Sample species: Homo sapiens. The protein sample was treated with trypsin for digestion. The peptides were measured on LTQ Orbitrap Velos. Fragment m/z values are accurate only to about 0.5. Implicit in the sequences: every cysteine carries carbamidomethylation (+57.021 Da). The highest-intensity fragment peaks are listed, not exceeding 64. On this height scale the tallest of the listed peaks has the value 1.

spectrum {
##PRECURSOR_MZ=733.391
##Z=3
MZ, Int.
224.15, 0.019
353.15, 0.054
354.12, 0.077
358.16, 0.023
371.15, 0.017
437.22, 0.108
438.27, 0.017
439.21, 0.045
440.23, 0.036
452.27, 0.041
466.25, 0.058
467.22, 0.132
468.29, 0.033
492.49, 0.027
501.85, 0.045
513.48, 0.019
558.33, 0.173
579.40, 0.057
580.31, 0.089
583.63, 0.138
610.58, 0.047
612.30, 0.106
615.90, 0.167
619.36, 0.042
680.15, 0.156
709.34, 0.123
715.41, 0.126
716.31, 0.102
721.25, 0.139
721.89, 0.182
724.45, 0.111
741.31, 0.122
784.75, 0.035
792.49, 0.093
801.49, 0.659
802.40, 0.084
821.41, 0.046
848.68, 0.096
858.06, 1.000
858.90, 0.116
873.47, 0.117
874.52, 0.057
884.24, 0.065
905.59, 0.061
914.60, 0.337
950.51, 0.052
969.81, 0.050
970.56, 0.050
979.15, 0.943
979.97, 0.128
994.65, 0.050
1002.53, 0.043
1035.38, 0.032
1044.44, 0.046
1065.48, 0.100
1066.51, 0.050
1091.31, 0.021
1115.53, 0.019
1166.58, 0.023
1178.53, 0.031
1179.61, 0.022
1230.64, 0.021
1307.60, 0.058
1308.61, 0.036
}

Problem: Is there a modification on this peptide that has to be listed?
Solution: Yes, the peptide is modified: a SILAC label on K12 and a heavy SILAC label on R18.

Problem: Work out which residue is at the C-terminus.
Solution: Arginine, R.

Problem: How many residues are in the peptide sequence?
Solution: The peptide is 18 residues long.

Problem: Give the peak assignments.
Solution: [(452.27, "y4"), (612.30, "y5 +C"), (741.31, "y6 +E"), (873.47, "y7 +K[Label:2H(4)]"), (437.22, "y7^2"), (1002.53, "y8 +E"), (501.85, "y8^2"), (1115.53, "y9 +L"), (558.33, "y9^2"), (1230.64, "y10 +D"), (615.90, "y10^2"), (680.15, "y11^2 +E"), (801.49, "y13^2 +EL"), (858.06, "y14^2 +L"), (914.60, "y15^2 +I"), (979.15, "y16^2 +E"), (371.15, "b3 +QIE"), (724.45, "y6-17"), (792.49, "y13-18^2"), (905.59, "y15-18^2"), (353.15, "b3-18"), (354.12, "b3-17"), (466.25, "b4-18"), (467.22, "b4-17"), (579.40, "b5-18"), (580.31, "b5-17"), (709.34, "b6-17"), (821.41, "b7-18"), (950.51, "b8-18"), (1065.48, "b9-18"), (1178.53, "b10-18"), (1307.60, "b11-18"), (468.29, "b4-17 iso1"), (874.52, "y7 iso1")]

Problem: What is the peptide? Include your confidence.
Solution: QIEILELEDLEK[Label:2H(4)]ECSLAR[Label:13C(6)]
Probability correct: 99%
Runners-up: n/a

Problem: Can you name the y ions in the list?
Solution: y4, y5, y6, y7, y8, y9, y10, y11, y13, y14, y15 and y16.

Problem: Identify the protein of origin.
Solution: Nuclear pore complex protein Nup160 (NUP160, Q12769), residues 1174 to 1191.

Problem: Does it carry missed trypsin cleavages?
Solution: No.